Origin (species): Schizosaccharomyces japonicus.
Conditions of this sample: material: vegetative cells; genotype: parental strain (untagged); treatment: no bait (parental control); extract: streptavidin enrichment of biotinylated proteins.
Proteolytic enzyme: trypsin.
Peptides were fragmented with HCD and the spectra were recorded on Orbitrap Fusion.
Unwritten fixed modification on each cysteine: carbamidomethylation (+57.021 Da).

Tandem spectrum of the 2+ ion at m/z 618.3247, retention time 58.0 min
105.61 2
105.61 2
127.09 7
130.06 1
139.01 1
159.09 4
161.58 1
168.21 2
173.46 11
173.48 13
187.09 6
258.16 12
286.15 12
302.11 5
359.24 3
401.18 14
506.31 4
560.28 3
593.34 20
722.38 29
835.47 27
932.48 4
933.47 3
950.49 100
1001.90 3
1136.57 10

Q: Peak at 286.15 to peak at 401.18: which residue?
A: gap=115.03; residue=aspartate (D); residue mass=115.03

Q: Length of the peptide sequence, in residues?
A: Residue count: 10.

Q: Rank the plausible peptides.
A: VWDLESFALR (prob. 0.99)

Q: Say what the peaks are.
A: [(159.09, "imm. W"), (258.16, "a2+"), (286.15, "b2+"), (302.11, "int WD"), (359.24, "y3+"), (401.18, "b3+"), (506.31, "y4+"), (560.28, "y9-NH3++"), (593.34, "y5+"), (722.38, "y6+"), (835.47, "y7+"), (932.48, "y8-H2O+"), (933.47, "y8-NH3+"), (950.49, "y8+"), (1136.57, "y9+")]

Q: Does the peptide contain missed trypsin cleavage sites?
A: None present.

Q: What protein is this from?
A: RACK1 Cpc2 (cpc2, B6K8C2), residues 176 to 185.